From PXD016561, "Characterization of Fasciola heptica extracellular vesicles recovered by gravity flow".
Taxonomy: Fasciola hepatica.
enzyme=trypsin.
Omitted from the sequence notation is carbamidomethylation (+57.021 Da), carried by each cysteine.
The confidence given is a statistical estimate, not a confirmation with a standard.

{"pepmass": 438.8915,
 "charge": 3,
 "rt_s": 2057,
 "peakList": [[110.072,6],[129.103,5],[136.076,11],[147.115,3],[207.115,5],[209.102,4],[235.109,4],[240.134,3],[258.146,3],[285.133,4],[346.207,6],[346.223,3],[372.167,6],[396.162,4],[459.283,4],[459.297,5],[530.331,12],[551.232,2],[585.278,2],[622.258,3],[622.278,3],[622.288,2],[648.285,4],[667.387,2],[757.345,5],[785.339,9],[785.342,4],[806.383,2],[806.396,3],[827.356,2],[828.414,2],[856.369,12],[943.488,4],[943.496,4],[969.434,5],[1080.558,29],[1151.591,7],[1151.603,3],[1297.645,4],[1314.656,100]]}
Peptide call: YAHFEHALAQK
Chance of being right: 0.99
Alternative assignments: none
PTMs: none
Formula: C61H87N17O16
Mass error: +0.8 ppm
Protein match: Retinaldehyde binding protein (D915_003598, A0A2H1CIA4)
Protein positions: 60-70
Protein's organism: Fasciola hepatica
Neutral mass: 1313.653 Da
Order taken from the database: F4-E5, A9-Q10
Interpreted peaks:
- y1, 147.115
- y3, 346.207
- y4, 459.297
- y5, 530.331
- y6, 667.387
- y8, 943.496
- y9, 1080.558
- y10, 1151.591
- b2, 235.109
- b3, 372.167
- b5, 648.285
- b6, 785.339
- b7, 856.369
- y1-H2O, 129.103
- y2-NH3, 258.146
- a2, 207.115
- a6, 757.345
- prec, 1314.656
- internal-AH, 209.102
- internal-HF, 285.133
- immonium H, 110.072
- immonium Y, 136.076